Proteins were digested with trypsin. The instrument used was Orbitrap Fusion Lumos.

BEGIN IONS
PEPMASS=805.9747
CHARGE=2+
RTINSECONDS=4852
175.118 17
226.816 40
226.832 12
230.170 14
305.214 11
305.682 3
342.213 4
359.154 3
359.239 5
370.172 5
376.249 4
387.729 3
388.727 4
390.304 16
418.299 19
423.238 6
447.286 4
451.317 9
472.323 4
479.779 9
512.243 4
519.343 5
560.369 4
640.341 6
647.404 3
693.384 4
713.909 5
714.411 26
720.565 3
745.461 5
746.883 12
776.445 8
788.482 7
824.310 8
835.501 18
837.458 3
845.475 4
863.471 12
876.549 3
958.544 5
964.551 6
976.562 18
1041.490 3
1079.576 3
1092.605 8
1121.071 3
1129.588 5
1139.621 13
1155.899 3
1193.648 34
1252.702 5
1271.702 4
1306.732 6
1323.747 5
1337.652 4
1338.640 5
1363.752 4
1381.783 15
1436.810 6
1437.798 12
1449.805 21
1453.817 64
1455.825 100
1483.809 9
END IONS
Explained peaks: 175.118 [y1]; 359.239 [y3]; 472.323 [y4]; 835.501 [y7]; 964.551 [y8]; 1092.605 [y9]; 1193.648 [y10]; 418.299 [b1]; 519.343 [b2]; 647.404 [b3]; 776.445 [b4]; 863.471 [b5]; 976.562 [b6]; 1139.621 [b7]; 1252.702 [b8]; 1323.747 [b9]; 342.213 [y3-NH3]; 845.475 [b5-H2O]; 958.544 [b6-H2O]; 1306.732 [b9-NH3]; 390.304 [a1]; 359.154 [internal-TQE]; 305.214 [cleaved tag]
Ranking:
1) (+304.21)-ITQESLYLALR (prob. 99%)
PTMs: a TMTpro tag on the N-terminus | Elemental formula: C67[13C]7H124N16[15N]2O21 | Monoisotopic mass: 1609.9364 Da